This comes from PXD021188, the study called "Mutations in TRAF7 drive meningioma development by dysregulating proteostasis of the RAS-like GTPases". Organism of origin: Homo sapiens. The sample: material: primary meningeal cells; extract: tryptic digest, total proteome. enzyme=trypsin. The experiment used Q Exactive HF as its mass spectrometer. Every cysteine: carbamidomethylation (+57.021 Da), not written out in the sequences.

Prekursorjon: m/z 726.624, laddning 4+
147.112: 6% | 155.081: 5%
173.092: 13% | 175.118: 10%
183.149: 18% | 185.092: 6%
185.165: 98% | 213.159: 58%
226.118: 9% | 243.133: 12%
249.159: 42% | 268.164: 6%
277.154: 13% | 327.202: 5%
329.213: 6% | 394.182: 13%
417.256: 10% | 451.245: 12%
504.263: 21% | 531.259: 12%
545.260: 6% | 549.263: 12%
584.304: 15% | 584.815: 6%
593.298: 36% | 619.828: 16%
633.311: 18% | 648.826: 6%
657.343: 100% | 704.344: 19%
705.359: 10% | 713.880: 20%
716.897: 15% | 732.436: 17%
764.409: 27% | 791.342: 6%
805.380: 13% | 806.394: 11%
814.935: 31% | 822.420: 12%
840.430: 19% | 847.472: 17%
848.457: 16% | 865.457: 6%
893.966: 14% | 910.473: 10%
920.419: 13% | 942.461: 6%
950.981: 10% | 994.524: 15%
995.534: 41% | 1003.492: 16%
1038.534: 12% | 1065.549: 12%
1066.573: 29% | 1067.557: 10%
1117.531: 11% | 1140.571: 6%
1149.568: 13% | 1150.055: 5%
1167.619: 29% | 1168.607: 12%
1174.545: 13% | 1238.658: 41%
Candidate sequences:
- VINAAHSFYNGTTTLPISDEDRTPRK [almost certain]
Modifications: none
Formula: C126H199N37O42
Theoretical neutral mass: 2902.4573 Da
Intensity explained: 45%
Bond coverage: 14 of 25
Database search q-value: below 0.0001
Taxon: Homo sapiens
Ion assignments: y1 147.112; a2 185.165; b2 213.159; b3 327.202; y5²⁺ 329.213; internal NAAH 394.182; y7²⁺ 451.245; y11-NH3²⁺ 648.826; y11²⁺ 657.343; y12-NH3²⁺ 705.359; y12²⁺ 713.880; y13²⁺ 764.409; y14²⁺ 814.935; b8-H2O 822.420; b8 840.430; y15²⁺ 865.457; y16²⁺ 893.966; y17-NH3²⁺ 942.461; y17²⁺ 950.981; b9 1003.492; b10 1117.531; y20-H2O²⁺ 1140.571; y20²⁺ 1149.568; b11 1174.545